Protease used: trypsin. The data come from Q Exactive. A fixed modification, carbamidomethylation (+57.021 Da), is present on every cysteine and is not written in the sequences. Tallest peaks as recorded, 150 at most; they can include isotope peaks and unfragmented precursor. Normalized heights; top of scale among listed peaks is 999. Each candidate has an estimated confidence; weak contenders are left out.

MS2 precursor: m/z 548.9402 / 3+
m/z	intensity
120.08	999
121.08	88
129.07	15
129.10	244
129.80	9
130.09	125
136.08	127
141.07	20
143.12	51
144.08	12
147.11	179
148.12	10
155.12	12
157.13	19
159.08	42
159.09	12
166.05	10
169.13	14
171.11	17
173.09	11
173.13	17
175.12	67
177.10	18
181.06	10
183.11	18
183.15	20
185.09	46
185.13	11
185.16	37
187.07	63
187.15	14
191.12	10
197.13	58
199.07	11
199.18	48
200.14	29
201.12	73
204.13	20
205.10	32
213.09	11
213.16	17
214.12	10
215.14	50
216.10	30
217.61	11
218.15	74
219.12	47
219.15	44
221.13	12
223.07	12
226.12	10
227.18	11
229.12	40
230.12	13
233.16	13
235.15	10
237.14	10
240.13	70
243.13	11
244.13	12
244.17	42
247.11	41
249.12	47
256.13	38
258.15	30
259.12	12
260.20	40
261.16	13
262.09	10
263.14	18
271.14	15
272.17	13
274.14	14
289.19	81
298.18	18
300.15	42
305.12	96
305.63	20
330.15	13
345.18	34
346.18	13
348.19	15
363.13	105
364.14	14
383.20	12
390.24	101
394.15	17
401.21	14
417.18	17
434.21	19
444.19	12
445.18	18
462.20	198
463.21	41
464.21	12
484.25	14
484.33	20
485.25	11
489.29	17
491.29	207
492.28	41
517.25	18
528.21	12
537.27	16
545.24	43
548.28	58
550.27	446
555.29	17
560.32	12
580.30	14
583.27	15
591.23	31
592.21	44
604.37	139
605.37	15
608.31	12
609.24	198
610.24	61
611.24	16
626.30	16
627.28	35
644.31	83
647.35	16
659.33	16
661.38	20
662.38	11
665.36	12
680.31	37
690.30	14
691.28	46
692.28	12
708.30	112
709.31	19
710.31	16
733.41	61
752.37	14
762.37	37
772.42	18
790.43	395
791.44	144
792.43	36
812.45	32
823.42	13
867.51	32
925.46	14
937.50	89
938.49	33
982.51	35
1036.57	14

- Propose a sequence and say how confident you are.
  TNM(+15.99)VM(+15.99)VFGEITTAAK
Match confidence: 0.99

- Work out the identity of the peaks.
  imm(F) = 120.08, imm(F) M+1 = 121.08, y1-18 = 129.10, y1-17 = 130.09, y1 = 147.11, y1 M+1 = 148.12, int. GE-28 = 159.08, int. TA = 173.09, int. FG-28 = 177.10, int. GE = 187.07, int. IT-28 = 187.15, int. IT-18 = 197.13, b2-17 = 199.07, y2-18 = 200.14, y2-17 = 201.12, int. FG = 205.10, int. IT = 215.14, b2 = 216.10, y2 = 218.15, int. M(+15.99)V-28 = 219.12, y5-18^2+ = 237.14, int. EI = 243.13, int. M(+15.99)V = 247.11, int. TTA-18 = 256.13, int. NM(+15.99) = 262.09, int. TTA = 274.14, y3 = 289.19, int. GEI = 300.15, int. TTAA = 345.18, int. VM(+15.99)V = 346.18, b3 = 363.13, y4 = 390.24, int. M(+15.99)VM(+15.99) = 394.15, int. GEIT = 401.21, a4 = 434.21, b4-18 = 444.19, b4-17 = 445.18, b4 = 462.20, b4 M+1 = 463.21, b4 M+2 = 464.21, y5 = 491.29, b5-64 = 545.24, b5-18 = 591.23, b5-17 = 592.21, y6 = 604.37, y6 M+1 = 605.37, b5 = 609.24, b5 M+1 = 610.24, b5 M+2 = 611.24, b6-64 = 644.31, a6 = 680.31, b6-18 = 690.30, b6-17 = 691.28, b6-17 M+1 = 692.28, b6 = 708.30, b6 M+1 = 709.31, b6 M+2 = 710.31, y7 = 733.41, y8-18 = 772.42, y8 = 790.43, y8 M+1 = 791.44, y9 = 937.50, y10 = 1036.57

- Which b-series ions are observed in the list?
  b2, b3, b4, b5 and b6.

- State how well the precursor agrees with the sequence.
  Error +5.4 ppm vs. calculated m/z 548.9372.

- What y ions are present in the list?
  y1, y2, y3, y4, y5, y6, y7, y8, y9 and y10.

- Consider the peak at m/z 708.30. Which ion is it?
  mz=708.30; ion=b6; description=the first 6 residues (TNMVMV), charge 1+